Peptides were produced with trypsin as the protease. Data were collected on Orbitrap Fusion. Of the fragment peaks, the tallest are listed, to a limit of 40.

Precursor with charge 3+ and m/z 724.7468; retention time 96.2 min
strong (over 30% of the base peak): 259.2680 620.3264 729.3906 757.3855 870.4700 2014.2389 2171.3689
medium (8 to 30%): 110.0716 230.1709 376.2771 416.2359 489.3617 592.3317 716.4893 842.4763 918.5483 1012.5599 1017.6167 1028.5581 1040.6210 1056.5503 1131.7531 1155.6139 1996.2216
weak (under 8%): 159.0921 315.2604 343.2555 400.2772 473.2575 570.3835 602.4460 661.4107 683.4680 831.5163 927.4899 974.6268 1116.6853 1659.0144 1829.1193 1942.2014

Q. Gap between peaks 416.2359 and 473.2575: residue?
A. The interval measures 57.0216 and matches glycine (G), residue mass 57.0215.

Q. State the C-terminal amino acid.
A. Lysine, symbol K.

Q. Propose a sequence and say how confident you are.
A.
* (tmt)-AN(deam)GFHLWVVSDNLLK(tmt): 98%

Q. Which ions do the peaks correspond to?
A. {"b5": 757.3855, "b4": 620.3264, "b6": 870.4700, "a5": 729.3906, "intact tag": 230.1709, "y1": 376.2771, "Imm-H": 110.0716, "y6": 918.5483, "b8": 1155.6139, "y2": 489.3617, "b2": 416.2359, "y7": 1017.6167, "b7": 1056.5503, "y4": 716.4893, "a6": 842.4763, "a4": 592.3317, "a7": 1028.5581, "y8": 1116.6853, "Imm-W": 159.0921, "y5": 831.5163, "y3": 602.4460, "b3": 473.2575}

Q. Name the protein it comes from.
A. Aspartate-semialdehyde dehydrogenase (asd, Q04797), residues 313 to 327.